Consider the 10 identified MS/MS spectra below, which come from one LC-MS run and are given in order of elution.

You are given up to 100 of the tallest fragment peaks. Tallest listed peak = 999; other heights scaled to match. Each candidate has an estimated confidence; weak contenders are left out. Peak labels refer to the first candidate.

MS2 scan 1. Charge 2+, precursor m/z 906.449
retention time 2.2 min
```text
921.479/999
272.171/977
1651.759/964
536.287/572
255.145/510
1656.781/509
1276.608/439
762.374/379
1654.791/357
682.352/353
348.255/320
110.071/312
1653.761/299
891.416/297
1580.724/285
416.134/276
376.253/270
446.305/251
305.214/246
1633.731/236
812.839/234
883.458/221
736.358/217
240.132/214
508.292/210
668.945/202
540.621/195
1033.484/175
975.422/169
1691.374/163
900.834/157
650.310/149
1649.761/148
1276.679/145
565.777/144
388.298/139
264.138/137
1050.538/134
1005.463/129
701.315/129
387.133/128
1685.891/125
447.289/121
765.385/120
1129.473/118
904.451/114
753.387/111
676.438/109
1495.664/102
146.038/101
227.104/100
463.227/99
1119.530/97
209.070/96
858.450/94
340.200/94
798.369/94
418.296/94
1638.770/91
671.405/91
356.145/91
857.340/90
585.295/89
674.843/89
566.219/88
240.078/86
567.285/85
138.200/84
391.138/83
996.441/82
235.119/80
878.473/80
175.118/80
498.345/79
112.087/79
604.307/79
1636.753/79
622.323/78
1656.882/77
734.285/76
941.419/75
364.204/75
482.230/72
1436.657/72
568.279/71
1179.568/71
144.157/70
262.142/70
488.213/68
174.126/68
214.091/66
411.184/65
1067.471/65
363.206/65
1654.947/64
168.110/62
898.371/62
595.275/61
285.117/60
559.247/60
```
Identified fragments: 175.118: y1+; 272.171: y2+; 585.295: y5+; 682.352: y6+; 753.387: y7+; 921.479: y9+; 1050.538: y10+; 1179.568: y11+; 1276.608: y12+; 1436.657: y13+; 376.253: b1+; 536.287: b2+; 762.374: b4+; 891.416: b5+; 255.145: y2-NH3+; 567.285: y5-H2O+; 568.279: y5-NH3+; 736.358: y7-NH3+; 904.451: y9-NH3+; 1033.484: y10-NH3+; 348.255: a1+; 508.292: a2+; 240.132: int. PAA; 356.145: int. PEE; 387.133: int. C[Carbamidomethyl]PE; 411.184: int. PSPE; 595.275: int. PEEPAA; 112.087: imm(R-NH3); 305.214: intact tag
Best match: [TMTpro]-AC[Carbamidomethyl]PEEPAAPSPEPR
ID confidence: confident
Formula: C71[13C]7H123N19[15N]2O26S
Monoisotopic mass: 1810.8844 Da
Taxon: Homo sapiens

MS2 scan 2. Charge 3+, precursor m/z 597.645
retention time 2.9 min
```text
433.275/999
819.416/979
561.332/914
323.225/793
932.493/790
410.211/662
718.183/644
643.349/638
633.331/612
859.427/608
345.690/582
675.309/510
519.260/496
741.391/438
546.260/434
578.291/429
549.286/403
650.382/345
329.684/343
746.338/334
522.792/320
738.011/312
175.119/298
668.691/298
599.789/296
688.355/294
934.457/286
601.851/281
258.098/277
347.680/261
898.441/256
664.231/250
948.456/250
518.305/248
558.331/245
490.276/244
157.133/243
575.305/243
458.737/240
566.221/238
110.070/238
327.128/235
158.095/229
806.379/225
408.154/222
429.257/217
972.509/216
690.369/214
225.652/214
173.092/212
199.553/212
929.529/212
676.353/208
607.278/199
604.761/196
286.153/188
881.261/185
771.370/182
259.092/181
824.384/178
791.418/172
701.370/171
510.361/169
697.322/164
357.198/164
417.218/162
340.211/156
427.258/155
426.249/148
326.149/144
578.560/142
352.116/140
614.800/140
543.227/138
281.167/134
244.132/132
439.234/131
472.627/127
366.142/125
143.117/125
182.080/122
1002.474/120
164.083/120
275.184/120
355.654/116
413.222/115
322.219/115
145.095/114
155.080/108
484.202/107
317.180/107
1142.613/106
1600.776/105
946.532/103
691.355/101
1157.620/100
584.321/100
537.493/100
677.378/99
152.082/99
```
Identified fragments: 175.119: y1+; 417.218: y3+; 546.260: y4+; 675.309: y5+; 746.338: y6+; 859.427: y7+; 972.509: y8+; 433.275: b1+; 561.332: b2+; 690.369: b3+; 819.416: b4+; 932.493: b5+; 158.095: y1-NH3+; 286.153: y2-NH3+; 607.278: y10-NH3++; 791.418: a4+
Best match: [TMTpro]-QQEELLAEENQR
ID confidence: confident
Formula: C68[13C]7H124N20[15N]2O28
Monoisotopic mass: 1789.9131 Da
Taxon: Homo sapiens

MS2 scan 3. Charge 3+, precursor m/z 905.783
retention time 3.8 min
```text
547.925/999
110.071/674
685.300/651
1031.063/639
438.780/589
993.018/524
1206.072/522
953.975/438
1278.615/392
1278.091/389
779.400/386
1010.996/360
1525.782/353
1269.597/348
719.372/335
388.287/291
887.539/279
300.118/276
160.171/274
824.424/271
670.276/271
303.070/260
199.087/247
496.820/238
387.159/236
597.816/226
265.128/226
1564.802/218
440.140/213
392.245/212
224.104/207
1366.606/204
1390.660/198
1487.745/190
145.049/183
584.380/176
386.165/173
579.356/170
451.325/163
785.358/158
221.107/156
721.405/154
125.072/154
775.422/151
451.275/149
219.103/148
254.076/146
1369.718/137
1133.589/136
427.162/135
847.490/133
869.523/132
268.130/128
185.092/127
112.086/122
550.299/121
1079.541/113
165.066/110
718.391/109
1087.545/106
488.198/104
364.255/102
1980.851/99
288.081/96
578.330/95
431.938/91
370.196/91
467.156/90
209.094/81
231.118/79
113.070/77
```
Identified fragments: 451.325: y1+; 597.816: y7++; 1564.802: y10+; 392.245: b1+; 779.400: b4+; 364.255: a1+; 112.086: imm(R-NH3)
Best match: [TMTpro]-SC[Carbamidomethyl]NLDEQQELVERDDEK[TMTpro]
ID confidence: probable
Formula: C99[13C]14H185N27[15N]4O43S
Monoisotopic mass: 2714.3314 Da
Taxon: Homo sapiens

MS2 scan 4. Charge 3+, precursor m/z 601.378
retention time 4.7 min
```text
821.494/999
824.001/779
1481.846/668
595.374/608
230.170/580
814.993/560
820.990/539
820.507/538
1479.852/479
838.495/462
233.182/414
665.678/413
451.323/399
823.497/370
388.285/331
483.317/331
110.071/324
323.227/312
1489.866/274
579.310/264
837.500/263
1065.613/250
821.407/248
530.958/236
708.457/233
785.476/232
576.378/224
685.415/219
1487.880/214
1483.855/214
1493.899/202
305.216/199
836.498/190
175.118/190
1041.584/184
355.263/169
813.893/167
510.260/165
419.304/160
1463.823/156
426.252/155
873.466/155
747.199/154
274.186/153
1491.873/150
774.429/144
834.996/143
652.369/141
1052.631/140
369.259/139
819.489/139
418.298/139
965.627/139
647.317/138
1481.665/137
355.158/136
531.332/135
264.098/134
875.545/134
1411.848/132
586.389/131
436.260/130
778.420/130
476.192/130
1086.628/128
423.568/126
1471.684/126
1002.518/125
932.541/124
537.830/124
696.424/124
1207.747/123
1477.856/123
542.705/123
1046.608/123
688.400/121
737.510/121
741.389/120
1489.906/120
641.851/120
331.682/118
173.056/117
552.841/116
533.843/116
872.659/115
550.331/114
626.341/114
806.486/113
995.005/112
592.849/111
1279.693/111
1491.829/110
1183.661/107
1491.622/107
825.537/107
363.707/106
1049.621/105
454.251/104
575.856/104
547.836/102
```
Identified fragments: 451.323: y1+; 595.374: y3+; 708.457: y4+; 837.500: y5+; 1065.613: y7+; 737.510: b1+; 369.259: b1++; 965.627: b3+; 483.317: b3++; 547.836: b4++; 1207.747: b5+; 819.489: y5-H2O+; 305.216: intact tag
Best match: [TMTpro]-K[TMTpro]LDELGSK[TMTpro]
ID confidence: probable
Formula: C62[13C]21H143N13[15N]6O23
Monoisotopic mass: 1801.1131 Da
Taxon: Homo sapiens

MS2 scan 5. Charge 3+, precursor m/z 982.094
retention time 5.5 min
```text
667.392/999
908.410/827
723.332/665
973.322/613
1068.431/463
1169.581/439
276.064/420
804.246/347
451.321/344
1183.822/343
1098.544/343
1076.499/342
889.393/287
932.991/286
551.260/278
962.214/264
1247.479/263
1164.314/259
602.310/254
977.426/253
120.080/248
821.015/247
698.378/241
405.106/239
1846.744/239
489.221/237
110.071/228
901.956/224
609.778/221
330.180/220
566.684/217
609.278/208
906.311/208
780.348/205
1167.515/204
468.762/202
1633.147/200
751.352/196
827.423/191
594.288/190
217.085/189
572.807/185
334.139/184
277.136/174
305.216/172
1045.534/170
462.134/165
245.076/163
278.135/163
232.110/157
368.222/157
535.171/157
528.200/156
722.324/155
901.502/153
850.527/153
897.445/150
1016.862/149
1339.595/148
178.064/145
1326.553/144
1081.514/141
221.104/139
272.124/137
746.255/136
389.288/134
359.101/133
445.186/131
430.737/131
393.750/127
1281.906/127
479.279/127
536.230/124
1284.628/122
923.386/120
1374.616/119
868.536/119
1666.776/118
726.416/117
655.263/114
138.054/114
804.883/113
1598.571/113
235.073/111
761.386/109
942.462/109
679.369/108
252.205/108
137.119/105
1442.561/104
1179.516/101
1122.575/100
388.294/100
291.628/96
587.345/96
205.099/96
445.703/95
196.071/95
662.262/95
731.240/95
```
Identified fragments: 451.321: y1+; 667.392: y3+; 827.423: y4+; 942.462: y5+; 1098.544: y7+; 1169.581: y8+; 889.393: y13++; 594.288: b2+; 723.332: b3+; 780.348: b4+; 908.410: b5+; 1068.431: b6+; 1167.515: b7+; 1442.561: b9+; 1846.744: b13+; 1081.514: y7-NH3+; 272.124: int. GVD; 334.139: int. EGF; 405.106: int. C[Carbamidomethyl]DE; 445.186: int. GQC[Carbamidomethyl]V; 120.080: imm(F); 305.216: intact tag
Best match: [TMTpro]-C[Carbamidomethyl]EEGQC[Carbamidomethyl]VC[Carbamidomethyl]DEGFAGVDC[Carbamidomethyl]SEK[TMTpro]
ID confidence: confident
Formula: C106[13C]14H188N28[15N]4O45S4
Monoisotopic mass: 2943.2640 Da
Taxon: Homo sapiens

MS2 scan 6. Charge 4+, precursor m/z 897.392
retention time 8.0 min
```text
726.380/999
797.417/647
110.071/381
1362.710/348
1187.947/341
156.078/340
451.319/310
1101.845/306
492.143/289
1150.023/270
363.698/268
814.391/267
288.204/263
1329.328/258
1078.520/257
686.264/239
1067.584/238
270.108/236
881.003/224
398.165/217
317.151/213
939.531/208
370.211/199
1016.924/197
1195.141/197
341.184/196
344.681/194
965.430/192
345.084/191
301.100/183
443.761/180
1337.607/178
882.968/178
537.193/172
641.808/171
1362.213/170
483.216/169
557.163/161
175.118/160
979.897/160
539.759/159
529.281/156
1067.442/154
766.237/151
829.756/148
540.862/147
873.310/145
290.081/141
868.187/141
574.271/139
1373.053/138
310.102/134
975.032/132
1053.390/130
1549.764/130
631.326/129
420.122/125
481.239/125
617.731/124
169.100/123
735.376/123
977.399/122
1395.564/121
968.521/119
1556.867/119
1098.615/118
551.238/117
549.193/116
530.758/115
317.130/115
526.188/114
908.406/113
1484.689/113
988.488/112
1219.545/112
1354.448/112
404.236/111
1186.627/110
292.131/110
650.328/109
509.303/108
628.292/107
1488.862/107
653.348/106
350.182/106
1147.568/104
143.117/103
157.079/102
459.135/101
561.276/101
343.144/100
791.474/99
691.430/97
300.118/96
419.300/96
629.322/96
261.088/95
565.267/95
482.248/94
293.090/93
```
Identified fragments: 175.118: y1+; 288.204: y2+; 629.322: y5+; 726.380: y6+; 363.698: y6++; 797.417: y7+; 650.328: b3+; 908.406: b5+; 965.430: b6+; 1078.520: b7+; 1337.607: b9+
Best match: [TMTpro]-GQC[Carbamidomethyl]EEGLC[Carbamidomethyl]VC[Carbamidomethyl]EEGYQGPDC[Carbamidomethyl]SAVAPPEDLR
ID confidence: probable
Formula: C140[13C]7H229N39[15N]2O55S4
Monoisotopic mass: 3585.5441 Da
Taxon: Homo sapiens

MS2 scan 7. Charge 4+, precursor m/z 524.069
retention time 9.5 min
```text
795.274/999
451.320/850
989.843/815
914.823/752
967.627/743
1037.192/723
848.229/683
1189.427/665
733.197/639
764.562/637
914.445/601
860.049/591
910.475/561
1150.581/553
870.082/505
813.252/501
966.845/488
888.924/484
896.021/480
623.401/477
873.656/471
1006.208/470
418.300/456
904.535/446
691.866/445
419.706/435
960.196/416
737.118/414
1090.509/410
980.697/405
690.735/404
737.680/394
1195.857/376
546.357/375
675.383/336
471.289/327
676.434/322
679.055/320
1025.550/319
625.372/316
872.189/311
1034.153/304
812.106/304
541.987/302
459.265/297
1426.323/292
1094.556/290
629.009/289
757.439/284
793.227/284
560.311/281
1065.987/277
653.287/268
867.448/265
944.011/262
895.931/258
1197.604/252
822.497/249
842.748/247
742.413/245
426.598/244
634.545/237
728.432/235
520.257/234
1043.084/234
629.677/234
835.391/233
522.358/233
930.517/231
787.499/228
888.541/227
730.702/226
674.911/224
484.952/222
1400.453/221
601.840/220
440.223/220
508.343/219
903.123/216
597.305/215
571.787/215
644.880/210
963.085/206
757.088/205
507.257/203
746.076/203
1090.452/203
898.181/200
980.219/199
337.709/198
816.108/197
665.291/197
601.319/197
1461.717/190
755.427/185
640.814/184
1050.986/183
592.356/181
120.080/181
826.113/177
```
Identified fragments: 451.320: y1+; 522.358: y2+; 623.401: y3+; 822.497: y5+; 418.300: b1+; 546.357: b2+; 787.499: b4+; 888.541: b5+; 676.434: y4-H2O+; 644.880: y11-H2O++
Best match: [TMTpro]-IQQLTALGAAQATAK[TMTpro]
ID confidence: probable
Formula: C80[13C]14H163N21[15N]4O27
Monoisotopic mass: 2092.2501 Da
Taxon: Homo sapiens

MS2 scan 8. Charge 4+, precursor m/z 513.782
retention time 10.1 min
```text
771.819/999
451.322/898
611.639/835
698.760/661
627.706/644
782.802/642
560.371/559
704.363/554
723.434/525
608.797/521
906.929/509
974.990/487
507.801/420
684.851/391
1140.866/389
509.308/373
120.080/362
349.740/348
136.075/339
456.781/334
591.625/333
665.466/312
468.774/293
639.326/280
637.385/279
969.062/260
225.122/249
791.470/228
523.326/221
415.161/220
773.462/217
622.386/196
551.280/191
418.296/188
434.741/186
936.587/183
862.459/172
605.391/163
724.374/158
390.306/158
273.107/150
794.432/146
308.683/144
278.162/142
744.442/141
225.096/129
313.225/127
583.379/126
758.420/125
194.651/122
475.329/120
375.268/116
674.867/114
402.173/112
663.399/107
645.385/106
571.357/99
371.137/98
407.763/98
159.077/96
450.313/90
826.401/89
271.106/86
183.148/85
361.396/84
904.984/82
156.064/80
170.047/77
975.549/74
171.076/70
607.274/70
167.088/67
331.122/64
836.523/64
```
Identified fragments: 451.322: y1+; 758.420: y3+; 608.797: y7++; 418.296: b1+; 560.371: b3+; 723.434: b4+; 836.523: b5+; 390.306: a1+; 120.080: imm(F); 136.075: imm(Y)
Best match: [TMTpro]-IAAYLQSDQFC[Carbamidomethyl]K[TMTpro]
ID confidence: confident
Formula: C80[13C]14H148N18[15N]4O26S
Monoisotopic mass: 2051.1007 Da
Taxon: Homo sapiens

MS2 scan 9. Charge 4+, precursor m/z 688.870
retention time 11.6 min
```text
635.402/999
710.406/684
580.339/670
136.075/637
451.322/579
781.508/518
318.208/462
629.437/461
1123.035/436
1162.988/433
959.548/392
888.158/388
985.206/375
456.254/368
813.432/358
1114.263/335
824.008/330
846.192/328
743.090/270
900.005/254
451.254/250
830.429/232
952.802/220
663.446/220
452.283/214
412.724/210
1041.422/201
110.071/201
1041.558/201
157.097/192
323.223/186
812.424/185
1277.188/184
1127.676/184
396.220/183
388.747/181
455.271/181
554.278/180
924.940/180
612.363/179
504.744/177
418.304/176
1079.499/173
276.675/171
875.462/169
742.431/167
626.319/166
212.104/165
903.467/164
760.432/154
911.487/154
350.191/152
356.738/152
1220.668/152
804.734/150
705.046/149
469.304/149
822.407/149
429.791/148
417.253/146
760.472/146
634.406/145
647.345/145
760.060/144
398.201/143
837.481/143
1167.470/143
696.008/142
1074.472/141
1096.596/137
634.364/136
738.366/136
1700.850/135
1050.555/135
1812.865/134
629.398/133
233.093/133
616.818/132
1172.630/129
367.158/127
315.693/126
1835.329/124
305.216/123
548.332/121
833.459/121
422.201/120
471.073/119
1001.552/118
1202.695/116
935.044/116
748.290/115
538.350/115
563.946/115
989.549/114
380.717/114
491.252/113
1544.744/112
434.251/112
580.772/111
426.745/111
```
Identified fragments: 451.322: y1+; 538.350: y2+; 635.402: y3+; 318.208: y3++; 612.363: y9++; 452.283: b1+; 580.339: b2+; 1172.630: b7+; 136.075: imm(Y); 305.216: intact tag
Best match: [TMTpro]-FQYC[Carbamidomethyl]VAVGAQTFPSVSAPSK[TMTpro]
ID confidence: probable
Formula: C113[13C]14H196N26[15N]4O35S
Monoisotopic mass: 2751.4551 Da
Taxon: Homo sapiens

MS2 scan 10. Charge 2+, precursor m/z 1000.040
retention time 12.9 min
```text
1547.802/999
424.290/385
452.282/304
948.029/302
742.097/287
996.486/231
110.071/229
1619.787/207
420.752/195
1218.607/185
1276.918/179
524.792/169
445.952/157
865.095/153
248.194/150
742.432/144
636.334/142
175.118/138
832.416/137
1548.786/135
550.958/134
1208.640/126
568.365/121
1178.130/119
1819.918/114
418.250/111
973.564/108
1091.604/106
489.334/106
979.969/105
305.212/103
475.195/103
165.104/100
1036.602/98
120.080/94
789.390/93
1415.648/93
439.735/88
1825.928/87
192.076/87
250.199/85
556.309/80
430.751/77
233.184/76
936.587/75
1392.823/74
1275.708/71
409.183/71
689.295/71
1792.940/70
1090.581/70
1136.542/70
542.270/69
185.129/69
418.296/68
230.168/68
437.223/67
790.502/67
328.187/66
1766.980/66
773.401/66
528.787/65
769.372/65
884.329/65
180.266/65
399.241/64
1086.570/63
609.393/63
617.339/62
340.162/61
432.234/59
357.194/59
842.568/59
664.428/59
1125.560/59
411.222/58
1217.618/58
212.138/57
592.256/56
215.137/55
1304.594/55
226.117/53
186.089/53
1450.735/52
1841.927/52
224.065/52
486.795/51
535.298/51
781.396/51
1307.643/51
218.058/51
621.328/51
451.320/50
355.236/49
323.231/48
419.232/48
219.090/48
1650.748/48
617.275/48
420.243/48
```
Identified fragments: 175.118: y1+; 781.396: y7+; 1208.640: y12+; 1450.735: y14+; 1547.802: y15+; 452.282: b1+; 1275.708: b10+; 418.250: y3-NH3+; 432.234: y8-NH3++; 424.290: a1+; 340.162: int. PQN; 120.080: imm(F); 305.212: intact tag
Best match: [TMTpro]-FPQNSIGAVGSAMFLR
ID confidence: probable
Formula: C84[13C]7H144N22[15N]2O24S
Monoisotopic mass: 1998.0682 Da
Taxon: Homo sapiens

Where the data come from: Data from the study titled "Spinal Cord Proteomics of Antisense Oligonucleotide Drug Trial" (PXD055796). This one is from Homo sapiens. The sample: run type: fraction series; material: spinal cord tissue; extract: high-pH reversed-phase peptide fraction; fraction: 28. Digestion: trypsin. Acquired on Orbitrap Astral with HCD.